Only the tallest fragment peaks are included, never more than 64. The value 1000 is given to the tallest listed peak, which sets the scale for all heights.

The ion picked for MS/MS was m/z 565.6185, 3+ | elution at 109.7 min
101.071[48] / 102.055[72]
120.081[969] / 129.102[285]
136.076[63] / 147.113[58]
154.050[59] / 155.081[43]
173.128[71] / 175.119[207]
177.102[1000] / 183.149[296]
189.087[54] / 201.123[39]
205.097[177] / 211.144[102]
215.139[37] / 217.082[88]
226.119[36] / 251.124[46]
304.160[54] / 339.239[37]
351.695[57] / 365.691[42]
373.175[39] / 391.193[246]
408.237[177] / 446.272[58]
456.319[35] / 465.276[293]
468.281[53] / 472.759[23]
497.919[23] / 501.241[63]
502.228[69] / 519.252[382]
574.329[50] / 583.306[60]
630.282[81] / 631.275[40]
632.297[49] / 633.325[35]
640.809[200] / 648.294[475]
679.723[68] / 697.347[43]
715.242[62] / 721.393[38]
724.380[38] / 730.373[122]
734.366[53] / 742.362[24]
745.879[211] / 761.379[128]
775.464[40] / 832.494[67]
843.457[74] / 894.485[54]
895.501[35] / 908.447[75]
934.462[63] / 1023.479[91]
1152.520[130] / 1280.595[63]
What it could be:
#1 GFPIKEDFLEQSER [very strong, 99%]
Chemical formula: C76H115N19O25 | Calculated monoisotopic mass: 1693.8312 Da | Matched intensity: 73% | Backbone bonds with an ion: 12 of 13 | Neutral mass: 1693.834 Da
What each peak is:
mz,ion
177.102,a2
120.081,imm(F)
648.294,y5
519.252,y4
183.149,PI-CO internal
391.193,y3
745.879,y12++
175.119,y1
640.809,y10++
205.097,b2
1152.520,y9
761.379,y6
730.373,PIKEDF internal
211.144,PI internal
1023.479,y8
217.082,SE internal
630.282,y5-H2O
908.447,y7
102.055,imm(E)
502.228,y4-NH3
501.241,y4-H2O
934.462,b8
583.306,PIKED internal
304.160,y2
189.087,SE-CO internal
468.281,PIKE internal
632.297,y10-NH3++
101.071,imm(Q)
251.124,y4-H2O++
697.347,y11++
373.175,KED internal
339.239,PIK internal

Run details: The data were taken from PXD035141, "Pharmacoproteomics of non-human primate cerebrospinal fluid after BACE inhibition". Organism of origin: Macaca mulatta. Sample details: material: cerebrospinal fluid. Digestion protease: trypsin. The peptide ions were fragmented by HCD; the mass spectrometer was Q Exactive.